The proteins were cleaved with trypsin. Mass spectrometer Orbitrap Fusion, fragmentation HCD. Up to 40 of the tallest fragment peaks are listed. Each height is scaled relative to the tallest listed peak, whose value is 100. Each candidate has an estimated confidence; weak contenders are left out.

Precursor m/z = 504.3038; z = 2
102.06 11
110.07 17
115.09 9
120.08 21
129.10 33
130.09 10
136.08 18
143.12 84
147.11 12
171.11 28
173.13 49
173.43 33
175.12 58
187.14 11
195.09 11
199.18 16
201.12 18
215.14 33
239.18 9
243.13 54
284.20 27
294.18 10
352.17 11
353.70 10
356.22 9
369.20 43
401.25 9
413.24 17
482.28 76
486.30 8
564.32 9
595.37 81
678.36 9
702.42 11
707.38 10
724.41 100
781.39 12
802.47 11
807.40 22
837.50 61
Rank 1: GIIEIIGHR
ID confidence: confident
Competing matches: -
Modified residues: none
Monoisotopic mass: 1006.5924 Da
Precursor error: +0.7 ppm
Share of listed intensity explained: 69%
Backbone bonds with an ion: 6 of 8
Peak annotations: {"immonium E": 102.06, "immonium H": 110.07, "a2+": 143.12, "b2+": 171.11, "y1+": 175.12, "internal GH": 195.09, "internal IE-CO": 215.14, "internal IE": 243.13, "b3+": 284.20, "y3-NH3+": 352.17, "y6-H2O++": 353.70, "internal IIE": 356.22, "y3+": 369.20, "b4+": 413.24, "y4+": 482.28, "y5+": 595.37, "y6-NH3+": 707.38, "y6+": 724.41, "y7+": 837.50}